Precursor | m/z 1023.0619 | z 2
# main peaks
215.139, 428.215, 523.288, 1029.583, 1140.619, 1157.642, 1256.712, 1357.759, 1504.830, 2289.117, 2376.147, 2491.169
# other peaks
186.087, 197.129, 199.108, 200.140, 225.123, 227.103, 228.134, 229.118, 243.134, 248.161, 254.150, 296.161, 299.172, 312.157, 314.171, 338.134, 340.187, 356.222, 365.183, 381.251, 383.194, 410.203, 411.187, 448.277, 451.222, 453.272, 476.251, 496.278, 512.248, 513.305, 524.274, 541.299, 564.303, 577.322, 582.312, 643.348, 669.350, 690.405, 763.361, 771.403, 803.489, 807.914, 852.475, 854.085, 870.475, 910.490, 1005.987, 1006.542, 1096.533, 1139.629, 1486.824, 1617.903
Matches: {"ELANLFTVQPELLESLTK": 0.99}
Calculated monoisotopic mass: 2044.1092 Da | Backbone bonds with an ion: 13 of 17 | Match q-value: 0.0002 | From protein: Exocyst complex component SEC10 (SEC10, Q06245) | Organism: Saccharomyces cerevisiae | Measured neutral mass: 2044.109 Da
Fragment ions:
y2 248.161
y4 448.277
y5 577.322
y6 690.405
y7 803.489
y9 1029.583
y10 1157.642
y11 1256.712
y12 1357.759
y13 1504.830
y14 1617.903
b2 243.134
b3 314.171
b4 428.215
b5 541.299
y10-H2O 1139.629
y10-NH3 1140.619
y13-H2O 1486.824
b2-H2O 225.123
b3-H2O 296.161
b4-H2O 410.203
b4-NH3 411.187
b5-H2O 523.288
b5-NH3 524.274
b7-H2O 771.403
b8-H2O 870.475
a2 215.139
a5 513.305
internal-AN 186.087
internal-PE-CO 199.108
internal-NL-CO 200.140
internal-PE 227.103
internal-NL 228.134
internal-LAN 299.172
internal-PEL 340.187
internal-PELL 453.272
internal-NLFT 476.251
internal-PELLE 582.312
internal-PELLES 669.350

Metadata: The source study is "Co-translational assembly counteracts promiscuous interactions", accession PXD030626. Sample source (organism): Saccharomyces cerevisiae. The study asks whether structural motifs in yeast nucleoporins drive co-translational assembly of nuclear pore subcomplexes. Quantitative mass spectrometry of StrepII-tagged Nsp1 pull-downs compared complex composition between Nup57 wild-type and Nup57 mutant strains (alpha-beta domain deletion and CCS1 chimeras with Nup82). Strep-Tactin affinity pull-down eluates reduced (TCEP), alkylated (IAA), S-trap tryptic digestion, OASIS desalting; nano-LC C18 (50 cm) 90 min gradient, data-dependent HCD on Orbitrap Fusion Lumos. Proteins were subjected to digestion with trypsin. What were the spectra measured on? Orbitrap Fusion Lumos. Charge deconvolution was applied to those fragments whose charge was readable.